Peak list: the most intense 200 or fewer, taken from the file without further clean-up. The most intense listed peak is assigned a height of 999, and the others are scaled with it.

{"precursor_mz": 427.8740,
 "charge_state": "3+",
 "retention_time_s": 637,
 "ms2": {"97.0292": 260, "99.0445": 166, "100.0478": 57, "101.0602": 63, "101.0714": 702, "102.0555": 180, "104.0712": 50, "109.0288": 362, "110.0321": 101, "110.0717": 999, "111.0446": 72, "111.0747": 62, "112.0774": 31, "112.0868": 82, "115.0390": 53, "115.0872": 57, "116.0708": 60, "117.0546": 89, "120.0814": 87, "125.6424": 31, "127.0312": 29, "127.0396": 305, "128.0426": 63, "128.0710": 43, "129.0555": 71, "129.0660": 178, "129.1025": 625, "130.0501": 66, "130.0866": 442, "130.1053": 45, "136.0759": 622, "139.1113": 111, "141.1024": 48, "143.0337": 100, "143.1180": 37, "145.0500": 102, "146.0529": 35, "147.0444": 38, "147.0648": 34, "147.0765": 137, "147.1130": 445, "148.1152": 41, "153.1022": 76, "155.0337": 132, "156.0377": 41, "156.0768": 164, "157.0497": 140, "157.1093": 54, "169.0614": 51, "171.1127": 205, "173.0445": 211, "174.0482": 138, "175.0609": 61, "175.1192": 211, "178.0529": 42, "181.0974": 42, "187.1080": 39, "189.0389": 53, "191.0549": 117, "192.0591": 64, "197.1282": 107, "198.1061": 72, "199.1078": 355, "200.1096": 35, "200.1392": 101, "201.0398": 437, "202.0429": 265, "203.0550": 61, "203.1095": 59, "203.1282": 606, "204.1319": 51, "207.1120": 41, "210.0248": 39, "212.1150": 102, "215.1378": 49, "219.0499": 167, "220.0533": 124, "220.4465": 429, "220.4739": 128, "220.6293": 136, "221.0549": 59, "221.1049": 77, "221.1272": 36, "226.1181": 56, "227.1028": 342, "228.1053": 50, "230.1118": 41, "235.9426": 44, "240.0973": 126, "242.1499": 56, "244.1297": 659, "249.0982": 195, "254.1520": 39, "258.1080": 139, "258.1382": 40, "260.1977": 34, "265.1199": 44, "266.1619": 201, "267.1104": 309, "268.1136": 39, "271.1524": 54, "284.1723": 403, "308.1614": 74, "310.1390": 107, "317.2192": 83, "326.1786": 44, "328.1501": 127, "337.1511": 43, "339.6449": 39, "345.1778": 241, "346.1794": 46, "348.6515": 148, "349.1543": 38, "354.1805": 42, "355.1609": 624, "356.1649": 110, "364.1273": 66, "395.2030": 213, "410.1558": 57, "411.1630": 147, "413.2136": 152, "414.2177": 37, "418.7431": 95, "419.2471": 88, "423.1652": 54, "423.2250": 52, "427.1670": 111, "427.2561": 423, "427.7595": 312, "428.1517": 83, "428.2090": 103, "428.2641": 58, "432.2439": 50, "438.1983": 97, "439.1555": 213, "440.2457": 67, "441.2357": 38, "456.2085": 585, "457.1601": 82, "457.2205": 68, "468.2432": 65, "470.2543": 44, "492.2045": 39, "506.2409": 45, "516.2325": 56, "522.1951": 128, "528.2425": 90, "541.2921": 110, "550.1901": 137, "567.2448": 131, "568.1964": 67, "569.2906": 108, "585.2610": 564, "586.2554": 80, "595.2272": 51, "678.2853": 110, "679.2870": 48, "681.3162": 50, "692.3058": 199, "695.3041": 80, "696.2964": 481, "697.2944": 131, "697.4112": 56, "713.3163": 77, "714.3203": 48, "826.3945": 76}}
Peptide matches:
  TPEQIQGDEHK (prob. 0.99)
Precursor error: +0.4 ppm
Organism: Plasmodium falciparum
Order not fixed by the main ion series: T1-P2
Annotation: immonium Q at 101.0714, immonium E at 102.0555, immonium H at 110.0717, immonium H+i at 111.0747, y1-18 at 129.1025, y1-17 at 130.0866, y1-18+i at 130.1053, y1 at 147.1130, y1+i at 148.1152, a2 at 171.1127, b2-18 at 181.0974, y3-18^2 at 198.1061, b2 at 199.1078, b2+i at 200.1096, y3^2 at 207.1120, y2-18 at 266.1619, y2 at 284.1723, b3-18 at 310.1390, b3 at 328.1501, int. PEQ-18 at 337.1511, y6-17^2 at 348.6515, y6-17^2+i at 349.1543, int. PEQ at 355.1609, int. PEQ+i at 356.1649, y3-18 at 395.2030, y3 at 413.2136, y3+i at 414.2177, b4-18 at 438.1983, int. GDEH at 439.1555, b4 at 456.2085, int. PEQI at 468.2432, y4 at 528.2425, y5-18 at 567.2448, b5 at 569.2906, y5 at 585.2610, y6-18 at 695.3041, y6-17 at 696.2964, y6-17+i at 697.2944, y6 at 713.3163, y6+i at 714.3203, y7 at 826.3945

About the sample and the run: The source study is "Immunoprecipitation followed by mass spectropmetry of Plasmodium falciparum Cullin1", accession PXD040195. The sample was sourced from Plasmodium falciparum 3D7. Conditions of this sample: material: parasite lysate (asexual erythrocytic stages); genotype: GFP-expressing control; treatment: GFP-Trap immunoprecipitation; time: asynchronous culture; medium: RPMI 1640-albumax with human erythrocytes; extract: GFP-Trap eluate, in-gel tryptic digest. Proteins were proteolysed with trypsin. Instrument used: Q Exactive HF. Fragmentation used: HCD.